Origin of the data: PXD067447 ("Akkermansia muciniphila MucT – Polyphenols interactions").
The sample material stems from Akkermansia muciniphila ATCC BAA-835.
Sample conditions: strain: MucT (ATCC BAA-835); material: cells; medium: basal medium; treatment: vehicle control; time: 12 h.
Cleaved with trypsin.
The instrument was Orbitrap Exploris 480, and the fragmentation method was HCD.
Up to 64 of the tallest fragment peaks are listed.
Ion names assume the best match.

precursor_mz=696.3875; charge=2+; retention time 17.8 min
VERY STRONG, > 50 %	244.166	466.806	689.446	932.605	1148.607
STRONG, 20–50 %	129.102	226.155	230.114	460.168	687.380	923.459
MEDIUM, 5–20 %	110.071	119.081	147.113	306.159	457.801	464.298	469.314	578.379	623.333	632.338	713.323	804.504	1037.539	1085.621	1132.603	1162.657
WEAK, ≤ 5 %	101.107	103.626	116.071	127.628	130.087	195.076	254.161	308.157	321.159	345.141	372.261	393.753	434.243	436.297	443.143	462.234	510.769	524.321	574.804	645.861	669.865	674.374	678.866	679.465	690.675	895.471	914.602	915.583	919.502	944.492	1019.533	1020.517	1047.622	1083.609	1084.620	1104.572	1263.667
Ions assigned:
  101.107 imm. K
  129.102 y1-H2O
  130.087 y1-NH3
  147.113 y1
  226.155 y2-H2O
  230.114 b2
  244.166 y2
  254.161 internal PR
  345.141 b3
  372.261 y3
  443.143 b4-NH3
  460.168 b4
  462.234 b8²⁺
  464.298 internal PRPL
  466.806 y8²⁺
  469.314 y4
  524.321 y9²⁺
  574.804 b10²⁺
  623.333 b11²⁺
  645.861 y11²⁺
  687.380 prec-H2O²⁺
  689.446 internal PRPLPK
  713.323 b6
  915.583 y8-NH3
  923.459 b8
  932.605 y8
  1020.517 b9
  1148.607 b10
  1162.657 y10
Ranking:
  TQDDPRPLPKPK - 99%
Modifications: none; Molecular formula: C61H102N18O19; Calculated monoisotopic mass: 1390.7569 Da; Precursor error: +2.6 ppm; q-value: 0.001; Protein's organism: Akkermansia muciniphila